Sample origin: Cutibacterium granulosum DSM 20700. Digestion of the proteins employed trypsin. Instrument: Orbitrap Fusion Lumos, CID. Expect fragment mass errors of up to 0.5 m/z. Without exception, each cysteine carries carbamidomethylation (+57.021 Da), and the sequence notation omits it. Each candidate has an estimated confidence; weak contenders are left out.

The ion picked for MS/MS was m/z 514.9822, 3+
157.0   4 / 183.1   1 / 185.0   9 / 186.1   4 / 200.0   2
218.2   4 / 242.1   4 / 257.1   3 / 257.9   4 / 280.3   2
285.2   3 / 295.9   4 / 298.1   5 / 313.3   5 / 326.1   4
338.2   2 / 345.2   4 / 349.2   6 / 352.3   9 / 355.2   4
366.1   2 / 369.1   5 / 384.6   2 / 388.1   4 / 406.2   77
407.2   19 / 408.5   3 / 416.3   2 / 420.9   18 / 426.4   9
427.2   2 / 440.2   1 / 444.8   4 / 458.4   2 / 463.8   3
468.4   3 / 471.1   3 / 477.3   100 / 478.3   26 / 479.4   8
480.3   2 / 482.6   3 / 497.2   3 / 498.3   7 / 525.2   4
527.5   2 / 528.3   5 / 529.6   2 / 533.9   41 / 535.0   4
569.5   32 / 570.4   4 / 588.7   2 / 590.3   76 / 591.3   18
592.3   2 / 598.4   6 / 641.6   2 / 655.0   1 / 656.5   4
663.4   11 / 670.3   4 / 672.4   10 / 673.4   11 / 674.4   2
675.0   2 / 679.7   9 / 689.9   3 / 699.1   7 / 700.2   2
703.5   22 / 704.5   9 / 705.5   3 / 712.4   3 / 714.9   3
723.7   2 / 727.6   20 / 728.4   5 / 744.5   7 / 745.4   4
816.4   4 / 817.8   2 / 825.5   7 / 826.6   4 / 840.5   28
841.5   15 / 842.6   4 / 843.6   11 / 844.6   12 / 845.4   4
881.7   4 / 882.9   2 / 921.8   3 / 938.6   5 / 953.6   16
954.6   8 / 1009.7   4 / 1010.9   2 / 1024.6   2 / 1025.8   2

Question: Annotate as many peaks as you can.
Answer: 218.2 -> y2; 349.2 -> y3; 406.2 -> y4; 477.3 -> y5; 590.3 -> y6; 703.5 -> y7; 352.3 -> y7²⁺; 816.4 -> y8; 672.4 -> y13²⁺; 313.3 -> b3; 426.4 -> b4; 656.5 -> b6; 727.6 -> b7; 840.5 -> b8; 420.9 -> b8²⁺; 953.6 -> b9; 533.9 -> b10²⁺; 569.5 -> b11²⁺; 285.2 -> a3; 663.4 -> b13²⁺ or y13-H2O²⁺; 407.2 -> y4 iso1; 427.2 -> b4 iso1; 478.3 -> y5 iso1; 591.3 -> y6 iso1; 704.5 -> y7 iso1; 728.4 -> b7 iso1; 841.5 -> b8 iso1; 954.6 -> b9 iso1

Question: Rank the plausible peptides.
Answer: KAILTEALILAGMAK, almost certain